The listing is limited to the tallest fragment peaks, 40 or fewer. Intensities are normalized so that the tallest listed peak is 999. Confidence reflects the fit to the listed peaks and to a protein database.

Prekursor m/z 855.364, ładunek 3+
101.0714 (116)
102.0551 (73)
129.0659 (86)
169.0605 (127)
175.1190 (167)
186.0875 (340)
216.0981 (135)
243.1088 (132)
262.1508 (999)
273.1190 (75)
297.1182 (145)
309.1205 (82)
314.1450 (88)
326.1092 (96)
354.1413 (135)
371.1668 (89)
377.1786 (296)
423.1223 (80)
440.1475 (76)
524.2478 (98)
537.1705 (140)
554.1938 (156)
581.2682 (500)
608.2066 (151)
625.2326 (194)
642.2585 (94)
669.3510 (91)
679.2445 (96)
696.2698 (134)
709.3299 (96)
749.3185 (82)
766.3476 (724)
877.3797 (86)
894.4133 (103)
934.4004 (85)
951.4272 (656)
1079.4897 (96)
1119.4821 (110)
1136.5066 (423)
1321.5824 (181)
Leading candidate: GGGGNNNAADAESQGQGQGQGQGFDSR, 0.99
PTMs: none | Elemental formula: C98H150N38O44 | Calculated mass: 2563.0668 Da | Explained intensity: 85% | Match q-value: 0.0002 | Observed mass: 2563.070 Da
Annotation: {"262.1508": "y2", "766.3476": "y7", "951.4272": "y9", "581.2682": "y5", "1136.5066": "y11", "186.0875": "NA internal", "377.1786": "y3", "625.2326": "b8-17", "1321.5824": "y13", "175.1190": "y1", "554.1938": "b7-17", "216.0981": "SQ internal", "696.2698": "b9-17", "243.1088": "GQG internal", "101.0714": "imm Q", "1119.4821": "y11-17", "894.4133": "y8", "524.2478": "y4", "709.3299": "y6", "1079.4897": "y10", "326.1092": "b5-17", "642.2585": "b8", "371.1668": "NNAA internal", "314.1450": "QGQ internal", "877.3797": "y8-17", "934.4004": "y9-17", "749.3185": "y7-17", "440.1475": "b6-17", "273.1190": "SQG internal", "102.0551": "imm E"}

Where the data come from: The material is from Drosophila melanogaster. The peptides result from digestion with trypsin. Precursors were fragmented using HCD; instrument: Q Exactive.